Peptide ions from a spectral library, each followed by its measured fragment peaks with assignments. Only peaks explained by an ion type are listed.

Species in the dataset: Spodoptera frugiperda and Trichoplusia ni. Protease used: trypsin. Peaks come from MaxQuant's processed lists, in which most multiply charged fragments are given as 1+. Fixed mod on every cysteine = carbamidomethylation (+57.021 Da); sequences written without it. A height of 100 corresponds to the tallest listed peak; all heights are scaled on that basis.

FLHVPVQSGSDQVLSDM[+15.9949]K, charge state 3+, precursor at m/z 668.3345
110.072 39 imm H
120.081 34 imm F
129.102 26 y1-H2O
147.113 13 y1
230.150 26 y2-CH4SO
233.164 7 a2
294.148 52 y2
325.187 13 int. PVQ
331.125 7 int. SDQ
345.177 9 y3-CH4SO
347.119 9 int. SGSD
350.218 7 int. LHV
398.219 100 b3
409.175 14 y3
428.251 14 int. QVLS
432.208 29 y4-CH4SO
469.293 16 a4
496.207 52 y4
497.286 75 b4
545.293 43 y5-CH4SO
594.341 23 b5
609.291 58 y5
644.362 21 y6-CH4SO
665.413 21 a6
693.408 33 b6
708.359 22 y6
819.391 8 y7-NH3
821.469 20 b7
1052.549 8 b10
1118.533 11 y11-CH4SO
Chance of being right: 0.99